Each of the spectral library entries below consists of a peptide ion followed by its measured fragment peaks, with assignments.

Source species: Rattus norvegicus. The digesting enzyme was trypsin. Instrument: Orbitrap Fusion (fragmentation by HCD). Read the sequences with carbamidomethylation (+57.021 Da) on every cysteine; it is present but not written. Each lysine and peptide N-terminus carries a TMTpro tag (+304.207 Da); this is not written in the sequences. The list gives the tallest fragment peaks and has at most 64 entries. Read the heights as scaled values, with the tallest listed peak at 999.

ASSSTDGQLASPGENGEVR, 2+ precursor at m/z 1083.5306
158.092 / 43 <y1-NH3>;
173.498 / 89;
173.503 / 32;
175.119 / 337 <y1>;
230.170 / 221;
232.177 / 48;
233.180 / 85;
257.161 / 56 <y2-NH3>;
274.187 / 434 <y2>;
284.124 / 39 <internal PGE>;
301.114 / 49 <internal DGQ>;
305.214 / 169 <cleaved tag>;
348.256 / 214 <a1>;
376.251 / 628 <b1>;
398.167 / 41 <internal PGEN>;
435.288 / 43 <a2>;
460.251 / 114 <y4>;
463.283 / 274 <b2>;
522.320 / 51 <a3>;
532.304 / 31 <b3-H2O>;
550.315 / 179 <b3>;
557.267 / 108 <y5-NH3>;
567.204 / 51;
574.294 / 360 <y5>;
584.231 / 83 <internal PGENGE>;
609.352 / 50 <a4>;
637.347 / 142 <b4>;
683.299 / 56;
703.336 / 48 <y6>;
738.395 / 53 <b5>;
760.358 / 37 <y7>;
797.378 / 51;
840.384 / 134 <y8-NH3>;
853.421 / 559 <b6>;
857.411 / 645 <y8>;
910.445 / 67 <b7>;
926.432 / 34 <y9-H2O>;
927.416 / 79 <y9-NH3>;
927.470 / 61;
944.442 / 351 <y9>;
1010.506 / 68 <a8>;
1015.479 / 296 <y10>;
1020.491 / 34 <b8-H2O>;
1038.501 / 331 <b8>;
1074.527 / 140 <precursor-H2O^2>;
1123.591 / 38 <a9>;
1128.564 / 185 <y11>;
1151.585 / 200 <b9>;
1222.622 / 192 <b10>;
1256.621 / 46 <y12>;
1281.661 / 35 <a11>;
1291.646 / 67 <b11-H2O>;
1295.638 / 35 <y13-H2O>;
1296.620 / 67 <y13-NH3>;
1309.654 / 131 <b11>;
1313.643 / 999 <y13>;
1428.670 / 85 <y14>;
1529.722 / 45 <y15>;
1616.748 / 45 <y16>;
1703.786 / 41 <y17>;
1790.814 / 111 <y18>;
1861.848 / 46;
1987.905 / 35;
1991.928 / 49
Match probability: 99%

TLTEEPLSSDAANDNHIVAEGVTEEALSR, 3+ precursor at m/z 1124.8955
173.501 / 322;
175.119 / 236 <y1>;
183.149 / 78;
218.056 / 65;
223.155 / 97 <internal HI-CO>;
224.114 / 70 <internal NH-CO>;
230.170 / 81;
233.180 / 89;
235.083 / 68;
251.150 / 76 <internal HI>;
252.109 / 107 <internal NH>;
262.151 / 87 <y2>;
305.214 / 154 <cleaved tag>;
365.193 / 73 <internal NHI>;
375.235 / 95 <y3>;
406.262 / 301 <b1>;
439.743 / 56;
446.272 / 244 <y4>;
451.320 / 93;
481.179 / 57 <internal NDNH>;
488.269 / 76;
500.236 / 111 <internal PLSSD>;
519.346 / 203 <b2>;
575.315 / 169 <y5>;
594.264 / 64;
620.394 / 181 <b3>;
631.304 / 90;
666.823 / 71;
704.356 / 86 <y6>;
721.440 / 65 <a4>;
749.436 / 357 <b4>;
805.405 / 206 <y7>;
850.484 / 89 <a5>;
878.478 / 999 <b5>;
961.494 / 408 <y9>;
975.531 / 59 <b6>;
977.971 / 110;
978.472 / 195;
986.482 / 162;
986.982 / 233;
991.969 / 100 <b16-NH3^2>;
1000.479 / 230 <b16^2>;
1035.014 / 59;
1035.592 / 76;
1036.094 / 191;
1057.522 / 196;
1072.527 / 58 <y10-H2O>;
1088.613 / 144 <b7>;
1090.536 / 275 <y10>;
1106.551 / 64 <b18^2>;
1107.057 / 127 <b18^2 13C>;
1119.222 / 81 <precursor-NH3^3>;
1119.554 / 322;
1161.573 / 729 <y11>;
1175.645 / 76 <b8>;
1242.632 / 65 <y12-H2O>;
1249.110 / 59;
1260.641 / 945 <y12>;
1271.633 / 60;
1373.723 / 302 <y13>;
1377.701 / 80 <b10>;
1383.708 / 58;
1510.777 / 62 <y14>;
1511.785 / 86 <y14 13C>
Match probability: 99%

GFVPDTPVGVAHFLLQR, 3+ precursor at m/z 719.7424
169.133 / 172 <internal VP-CO>;
173.499 / 83;
175.119 / 123 <y1>;
181.108 / 26 <internal AH-CO>;
185.092 / 45 <internal PD-CO>;
197.128 / 71 <internal VP>;
209.103 / 73 <internal AH>;
213.087 / 254 <internal PD>;
230.170 / 33;
254.150 / 171 <internal PVG>;
257.140 / 36 <internal HF-CO>;
268.129 / 32;
270.108 / 39;
285.135 / 53 <internal HF>;
286.139 / 61;
286.151 / 37 <y2-NH3>;
296.124 / 118 <internal PDT-H2O>;
303.177 / 45 <y2>;
305.214 / 23 <cleaved tag>;
314.134 / 157 <internal PDT>;
325.223 / 58;
337.198 / 28;
353.218 / 49 <internal PVGV>;
356.171 / 74 <internal AHF>;
362.236 / 137 <b1>;
398.218 / 26 <internal HFL>;
407.240 / 93 <y6^2>;
416.261 / 66 <y3>;
424.256 / 26 <internal PVGVA>;
442.758 / 29 <y7^2>;
469.255 / 25 <internal AHFL>;
481.309 / 97 <a2>;
509.304 / 526 <b2>;
512.261 / 30;
520.803 / 55 <y9^2>;
521.304 / 63 <y9^2 13C>;
529.345 / 137 <y4>;
561.314 / 23 <internal PVGVAH>;
580.377 / 163 <a3>;
607.370 / 33;
608.372 / 999 <b3>;
618.863 / 70 <y11^2>;
619.365 / 75 <y11^2 13C>;
625.344 / 31;
676.413 / 237 <y5>;
738.429 / 23;
796.445 / 23 <y6-NH3>;
813.472 / 221 <y6>;
820.452 / 268 <b5>;
867.487 / 25 <y7-NH3>;
877.473 / 51;
884.509 / 282 <y7>;
903.489 / 80 <b6-H2O>;
921.499 / 201 <b6>;
983.578 / 60 <y8>;
1040.599 / 313 <y9>;
1139.667 / 98 <y10>;
1140.670 / 98 <y10 13C>;
1236.720 / 148 <y11>;
1237.723 / 158 <y11 13C>;
1337.768 / 22 <y12>;
1338.770 / 37;
1549.845 / 44 <y14>;
1550.851 / 53 <y14 13C>
Match probability: 99%

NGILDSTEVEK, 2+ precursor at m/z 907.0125
136.076 / 83;
173.500 / 486;
175.119 / 135;
230.170 / 700;
232.177 / 127;
233.180 / 383;
248.194 / 108;
288.202 / 75;
305.214 / 542 <cleaved tag>;
322.241 / 132;
323.225 / 117;
346.183 / 107;
348.256 / 153;
376.252 / 147;
388.287 / 181;
391.262 / 100 <a1>;
392.246 / 73;
419.257 / 524 <b1>;
433.271 / 82;
451.319 / 999 <y1>;
476.278 / 556 <b2>;
547.339 / 77;
548.372 / 251;
561.367 / 402 <a3>;
562.349 / 107 <y2-H2O>;
580.362 / 360 <y2>;
589.362 / 589 <b3>;
604.780 / 116;
617.874 / 81;
663.399 / 73;
679.430 / 278 <y3>;
702.446 / 249 <b4>;
706.441 / 129;
774.468 / 96;
805.508 / 82;
808.473 / 165 <y4>;
817.473 / 451 <b5>;
818.476 / 524;
875.954 / 89;
889.531 / 140;
898.507 / 153 <precursor-NH3^2>;
904.502 / 89 <b6>;
909.517 / 79 <y5>;
910.526 / 118;
996.551 / 305 <y6>;
997.554 / 341 <y6 13C>;
1006.557 / 95;
1095.562 / 77;
1112.581 / 154;
1116.588 / 82 <b8-H2O>;
1134.593 / 221 <b8>;
1135.596 / 272 <b8 13C>;
1224.658 / 89 <y8>;
1225.667 / 167;
1234.661 / 166;
1362.711 / 79 <b10>;
1363.706 / 186;
1395.769 / 147;
1584.857 / 83;
1639.873 / 75;
1652.885 / 183;
1653.883 / 351;
1657.893 / 291;
1658.897 / 329
Match probability: 99%

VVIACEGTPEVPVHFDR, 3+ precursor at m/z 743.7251
159.076 / 60 <internal GT>;
173.500 / 160;
175.119 / 312 <y1>;
199.071 / 93;
199.108 / 246 <internal TP>;
227.103 / 628 <internal PE>;
230.170 / 122;
232.075 / 63 <internal AC>;
254.150 / 56;
262.085 / 48 <internal CE-CO>;
270.108 / 60;
285.134 / 58 <internal HF>;
287.640 / 88 <y4^2>;
290.080 / 166 <internal CE>;
290.146 / 55 <y2>;
305.214 / 136 <cleaved tag>;
308.721 / 73;
323.225 / 53;
326.171 / 165 <internal PEV>;
334.187 / 89 <internal PVH>;
344.240 / 174;
347.102 / 104 <internal CEG>;
376.288 / 140 <a1>;
378.750 / 71;
385.700 / 125 <y6^2>;
400.161 / 48 <internal HFD>;
404.283 / 630 <b1>;
419.257 / 60;
437.214 / 140 <y3>;
451.319 / 191;
475.356 / 64 <a2>;
503.351 / 999 <b2>;
548.784 / 62;
557.246 / 54 <y4-NH3>;
564.403 / 73;
574.273 / 166 <y4>;
588.440 / 52 <a3>;
596.282 / 50 <internal PVHFD>;
597.285 / 64;
616.435 / 912 <b3>;
665.451 / 94;
673.341 / 51 <y5>;
687.472 / 643 <b4>;
710.377 / 46;
753.368 / 62 <y6-NH3>;
756.493 / 140;
770.394 / 700 <y6>;
823.462 / 52;
847.502 / 125 <b5>;
869.462 / 181 <y7>;
924.511 / 53;
976.544 / 85 <b6>;
998.505 / 99 <y8>;
1033.566 / 68 <b7>;
1095.557 / 406 <y9>;
1096.560 / 622;
1134.613 / 49 <b8>;
1135.618 / 60 <b8 13C>;
1254.628 / 83;
1327.774 / 89;
1328.773 / 97;
1330.781 / 49;
1331.783 / 90;
1333.788 / 89
Match probability: 99%

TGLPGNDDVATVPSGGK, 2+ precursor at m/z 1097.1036
173.149 / 25;
173.500 / 205;
175.119 / 35;
230.170 / 190;
232.177 / 21;
233.180 / 60;
248.193 / 24;
269.124 / 23 <internal PGN>;
305.214 / 103 <cleaved tag>;
362.235 / 34;
378.267 / 41 <a1>;
384.151 / 61 <internal PGND>;
388.287 / 29;
392.247 / 23;
406.262 / 150 <b1>;
436.146 / 21;
445.273 / 26 <b2-H2O>;
451.319 / 139 <y1>;
463.283 / 322 <b2>;
481.167 / 48;
499.178 / 145 <internal PGNDD>;
508.341 / 74 <y2>;
520.284 / 28;
548.372 / 343 <a3>;
564.331 / 26;
565.362 / 114 <y3>;
570.251 / 28;
576.367 / 623 <b3>;
594.330 / 29;
598.246 / 27 <internal PGNDDV>;
652.395 / 53 <y4>;
669.284 / 44;
705.409 / 38;
730.440 / 28 <b5>;
731.437 / 39 <y5-H2O>;
749.447 / 999 <y5>;
752.321 / 50;
753.323 / 58;
787.464 / 64;
793.460 / 26;
844.482 / 41 <b6>;
848.515 / 108 <y6>;
851.387 / 31;
869.397 / 24;
949.563 / 97 <y7>;
959.510 / 60 <b7>;
960.515 / 68 <b7 13C>;
1020.599 / 48 <y8>;
1074.537 / 120 <b8>;
1120.675 / 32;
1173.604 / 34 <b9>;
1174.608 / 67;
1244.645 / 22 <b10>;
1245.646 / 67;
1327.681 / 38 <b11-H2O>;
1328.684 / 58 <b11-H2O 13C>;
1345.687 / 29 <b11>;
1346.698 / 61;
1417.766 / 24;
1426.751 / 33 <b12-H2O>;
1427.751 / 71;
1444.759 / 26 <b12>;
1445.759 / 49 <y12-H2O>;
1618.844 / 28
Match probability: 99%